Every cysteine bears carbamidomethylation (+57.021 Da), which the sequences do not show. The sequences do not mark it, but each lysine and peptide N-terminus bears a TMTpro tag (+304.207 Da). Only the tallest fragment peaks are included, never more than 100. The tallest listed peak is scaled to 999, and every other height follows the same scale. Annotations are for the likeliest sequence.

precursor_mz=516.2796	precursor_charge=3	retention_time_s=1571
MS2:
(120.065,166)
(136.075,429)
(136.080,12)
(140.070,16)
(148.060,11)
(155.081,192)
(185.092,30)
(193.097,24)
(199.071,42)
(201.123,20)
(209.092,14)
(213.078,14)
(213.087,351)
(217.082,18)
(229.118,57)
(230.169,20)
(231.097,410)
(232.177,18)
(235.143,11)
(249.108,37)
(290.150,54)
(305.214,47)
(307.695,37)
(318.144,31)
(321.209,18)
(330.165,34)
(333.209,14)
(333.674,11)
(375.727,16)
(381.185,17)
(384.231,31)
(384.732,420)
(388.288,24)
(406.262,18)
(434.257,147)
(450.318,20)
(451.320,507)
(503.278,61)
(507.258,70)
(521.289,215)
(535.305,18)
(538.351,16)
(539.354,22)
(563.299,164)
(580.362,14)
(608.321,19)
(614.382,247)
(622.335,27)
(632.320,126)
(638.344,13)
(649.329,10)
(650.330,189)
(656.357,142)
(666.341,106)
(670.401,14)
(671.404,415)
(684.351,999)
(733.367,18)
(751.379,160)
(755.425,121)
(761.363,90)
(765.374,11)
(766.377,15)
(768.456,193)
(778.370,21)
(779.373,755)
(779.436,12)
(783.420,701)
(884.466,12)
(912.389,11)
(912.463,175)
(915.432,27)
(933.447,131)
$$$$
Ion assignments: 451.320: y1 +K | 614.382: y2 +Y | 307.695: y2^2 | 671.404: y3 +G | 768.456: y4 +P | 384.732: y4^2 | 434.257: b1 +E | 563.299: b2 +E | 650.330: b3 +S | 779.373: b4 +E | 933.447: b6 +PG | 632.320: b3-H2O | 761.363: b4-H2O | 915.432: b6-H2O | 406.262: a1 | 535.305: a2 | 622.335: a3 | 751.379: a4 | 155.081: PG internal | 199.071: ES-H2O internal | 217.082: ES internal | 318.144: PGY internal | 136.075: Y immonium | 305.214: whole tag
Matches:
* EESEPGYK - 0.99
Calculated mass: 1545.8172 Da
Precursor error: -0.1 ppm
Bond coverage: 7 of 7
From protein: Glutamine--tRNA ligase (Qars1, Q8BML9)
Location: 621-628
Organism: Mus musculus
Observed mass: 1545.817 Da
Order not fixed by the main ion series: none

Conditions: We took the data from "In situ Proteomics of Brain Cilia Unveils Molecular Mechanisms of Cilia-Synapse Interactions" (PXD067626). The sample was obtained from Mus musculus. The sample: extract: streptavidin-enriched biotinylated proteins; fraction: fraction 1. Peptides were generated by digestion with trypsin. Fragmentation was done with HCD.